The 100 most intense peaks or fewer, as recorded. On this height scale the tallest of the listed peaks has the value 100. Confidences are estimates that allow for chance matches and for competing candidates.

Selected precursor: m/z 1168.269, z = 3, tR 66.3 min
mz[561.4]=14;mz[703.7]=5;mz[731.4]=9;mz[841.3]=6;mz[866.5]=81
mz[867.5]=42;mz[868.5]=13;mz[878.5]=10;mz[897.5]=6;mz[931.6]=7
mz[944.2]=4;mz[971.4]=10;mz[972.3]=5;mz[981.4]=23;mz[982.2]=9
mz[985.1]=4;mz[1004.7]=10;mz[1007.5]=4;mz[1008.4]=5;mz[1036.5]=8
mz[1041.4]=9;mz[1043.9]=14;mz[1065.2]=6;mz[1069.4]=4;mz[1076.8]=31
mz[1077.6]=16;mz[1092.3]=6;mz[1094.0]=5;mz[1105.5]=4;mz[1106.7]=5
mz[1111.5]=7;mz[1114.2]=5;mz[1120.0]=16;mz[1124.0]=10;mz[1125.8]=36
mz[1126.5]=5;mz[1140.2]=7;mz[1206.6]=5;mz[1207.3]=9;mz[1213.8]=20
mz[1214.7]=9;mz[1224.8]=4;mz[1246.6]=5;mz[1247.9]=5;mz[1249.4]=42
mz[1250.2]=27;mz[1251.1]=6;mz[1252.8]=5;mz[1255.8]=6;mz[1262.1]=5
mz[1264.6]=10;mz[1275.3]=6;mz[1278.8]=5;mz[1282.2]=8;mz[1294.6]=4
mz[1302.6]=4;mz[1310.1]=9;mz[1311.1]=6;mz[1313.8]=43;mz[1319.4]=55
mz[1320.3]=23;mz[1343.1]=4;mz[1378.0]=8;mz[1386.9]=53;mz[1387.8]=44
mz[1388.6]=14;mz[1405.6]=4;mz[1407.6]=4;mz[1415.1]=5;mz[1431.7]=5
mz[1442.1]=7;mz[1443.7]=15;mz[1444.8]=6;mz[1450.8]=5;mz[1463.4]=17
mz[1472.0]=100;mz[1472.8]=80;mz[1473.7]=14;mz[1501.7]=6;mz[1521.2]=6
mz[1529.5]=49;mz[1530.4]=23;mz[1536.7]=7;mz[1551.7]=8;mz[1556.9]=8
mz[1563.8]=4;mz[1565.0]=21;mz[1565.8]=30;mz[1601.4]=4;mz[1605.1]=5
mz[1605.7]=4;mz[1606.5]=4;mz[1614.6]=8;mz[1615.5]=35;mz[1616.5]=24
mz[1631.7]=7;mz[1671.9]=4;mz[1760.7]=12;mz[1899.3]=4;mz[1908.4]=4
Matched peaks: 866.5 y8, 981.4 y9, 1294.6 y12, 897.5 y16^2, 971.4 y17^2, 1213.8 y21^2, 1249.4 y22^2, 1386.9 y24^2, 1443.7 y25^2, 1472.0 y26^2, 1529.5 y27^2, 1565.0 y28^2, 1043.9 y28^3, 1614.6 y29^2, 1076.8 y29^3, 1125.8 y30^3, 561.4 b5, 731.4 b7, 878.5 b8, 1206.6 b11, 1319.4 b23^2, 1615.5 b29^2, 1405.6 y13-H2O, 1378.0 y24-H2O^2, 1310.1 b23-H2O^2, 867.5 y8+i
Ranking:
1) KFVADGIFKAELNEFLTRELAEDGYSGVEVR, probability 0.98
Modifications: none
Monoisotopic mass: 3501.7780 Da
Cleavages seen: 17 of 30
Neutral mass: 3501.785 Da
Order not fixed by the main ion series: L12-E14, L16-E19, L20-E22, G24-E29, V30-R31

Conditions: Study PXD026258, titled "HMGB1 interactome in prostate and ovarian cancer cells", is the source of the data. Species: Homo sapiens. Sample details: material: cancer cells. Proteolytic enzyme: trypsin. Spectra from LTQ Orbitrap Velos, fragmentation method CID. The fragment scans are low resolution (about ±0.5 m/z).